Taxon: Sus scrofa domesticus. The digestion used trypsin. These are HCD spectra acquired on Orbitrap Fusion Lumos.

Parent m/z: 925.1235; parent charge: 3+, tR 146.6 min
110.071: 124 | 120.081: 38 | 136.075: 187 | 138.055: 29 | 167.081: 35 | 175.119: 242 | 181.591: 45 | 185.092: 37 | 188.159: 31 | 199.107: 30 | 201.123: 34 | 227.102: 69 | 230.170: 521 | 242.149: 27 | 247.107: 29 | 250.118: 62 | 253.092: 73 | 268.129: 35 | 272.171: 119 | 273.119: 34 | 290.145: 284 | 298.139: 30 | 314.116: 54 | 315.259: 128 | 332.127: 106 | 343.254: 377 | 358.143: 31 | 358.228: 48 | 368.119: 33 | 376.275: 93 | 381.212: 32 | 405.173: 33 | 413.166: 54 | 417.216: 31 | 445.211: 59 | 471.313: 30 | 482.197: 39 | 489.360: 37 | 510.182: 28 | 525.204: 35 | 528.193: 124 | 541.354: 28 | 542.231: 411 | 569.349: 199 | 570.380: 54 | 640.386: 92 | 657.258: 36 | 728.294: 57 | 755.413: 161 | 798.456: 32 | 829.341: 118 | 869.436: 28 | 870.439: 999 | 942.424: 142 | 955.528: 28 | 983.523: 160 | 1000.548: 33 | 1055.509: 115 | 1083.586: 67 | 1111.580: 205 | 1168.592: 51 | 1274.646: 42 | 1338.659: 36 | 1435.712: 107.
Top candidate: [TMT6plex]-LPEADDIQYPSM[Oxidation]LLLTADHDDR [firm]
PTMs: a TMT 6/10/11-plex tag on the N-terminus and oxidation on M12
Molecular formula: C117[13C]4H190N29[15N]O42S
Monoisotopic mass: 2772.3479 Da
Backbone bonds with an ion: 18 of 21
Measured neutral mass: 2772.349 Da
Order not shown by the fragments: P2-E3, P10-M12
Peaks accounted for:
* 110.07 = H immonium
* 136.08 = Y immonium
* 167.08 = int PS-18
* 175.12 = y1
* 185.09 = int PS
* 199.11 = int PE-28
* 227.10 = int PE
* 230.17 = tag ion
* 242.15 = int IQ
* 253.09 = int DH
* 273.12 = y2-17
* 290.15 = y2
* 298.14 = int PEA
* 314.12 = int PSM[Oxidation]-18
* 315.26 = a1
* 332.13 = int PSM[Oxidation]
* 343.25 = b1
* 368.12 = int DHD
* 405.17 = y3
* 413.17 = int PEAD
* 445.21 = int PSM[Oxidation]L
* 525.20 = y4-17
* 528.19 = int PEADD
* 541.35 = a3
* 542.23 = y4
* 569.35 = b3
* 640.39 = b4
* 657.26 = y5
* 728.29 = y6
* 755.41 = b5
* 829.34 = y7
* 870.44 = b6
* 942.42 = y8
* 955.53 = a7
* 983.52 = b7
* 1055.51 = y9
* 1083.59 = a8
* 1111.58 = b8
* 1168.59 = y10
* 1274.65 = b9
* 1338.66 = y12-64
* 1435.71 = y13-64